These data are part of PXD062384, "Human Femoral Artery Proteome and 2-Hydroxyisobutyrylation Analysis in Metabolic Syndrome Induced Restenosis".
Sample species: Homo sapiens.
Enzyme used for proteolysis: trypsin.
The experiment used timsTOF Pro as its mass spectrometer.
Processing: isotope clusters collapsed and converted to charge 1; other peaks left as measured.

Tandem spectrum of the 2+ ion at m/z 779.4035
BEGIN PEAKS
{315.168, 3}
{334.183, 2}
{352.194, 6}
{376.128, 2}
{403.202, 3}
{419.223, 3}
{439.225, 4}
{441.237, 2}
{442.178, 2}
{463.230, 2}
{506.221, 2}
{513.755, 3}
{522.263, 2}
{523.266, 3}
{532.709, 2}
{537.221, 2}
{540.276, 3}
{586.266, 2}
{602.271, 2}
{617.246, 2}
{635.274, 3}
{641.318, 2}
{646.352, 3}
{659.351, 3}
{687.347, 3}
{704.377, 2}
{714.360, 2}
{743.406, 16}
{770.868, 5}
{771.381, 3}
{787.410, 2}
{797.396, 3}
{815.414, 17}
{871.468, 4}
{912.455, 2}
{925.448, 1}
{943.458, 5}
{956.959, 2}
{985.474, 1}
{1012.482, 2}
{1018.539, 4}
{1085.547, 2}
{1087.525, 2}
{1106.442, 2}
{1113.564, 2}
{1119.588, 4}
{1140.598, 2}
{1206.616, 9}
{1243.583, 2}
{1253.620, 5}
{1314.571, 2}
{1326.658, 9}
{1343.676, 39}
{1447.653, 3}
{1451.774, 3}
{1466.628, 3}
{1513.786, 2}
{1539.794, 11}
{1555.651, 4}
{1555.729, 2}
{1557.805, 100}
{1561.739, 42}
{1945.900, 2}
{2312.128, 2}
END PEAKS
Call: TLHSTFQPNISQGK 99%
Chemical formula: C68H108N20O22; Mass error: -1.4 ppm; Explained intensity: 63%; Bonds covered: 9 of 13; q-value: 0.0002; Taxon: Homo sapiens
Identified fragments:
419.223 y(4)
646.352 y(6)
743.406 y(7)
871.468 y(8)
1018.539 y(9)
1119.588 y(10)
1206.616 y(11)
1343.676 y(12)
352.194 b(3)
439.225 b(4)
540.276 b(5)
687.347 b(6)
815.414 b(7)
912.455 b(8)
513.755 b(9)(2+)
315.168 y(3)-NH3
1326.658 y(12)-NH3
334.183 b(3)-H2O
522.263 b(5)-H2O
797.396 b(7)-H2O
659.351 a(6)
787.410 a(7)
1557.805 p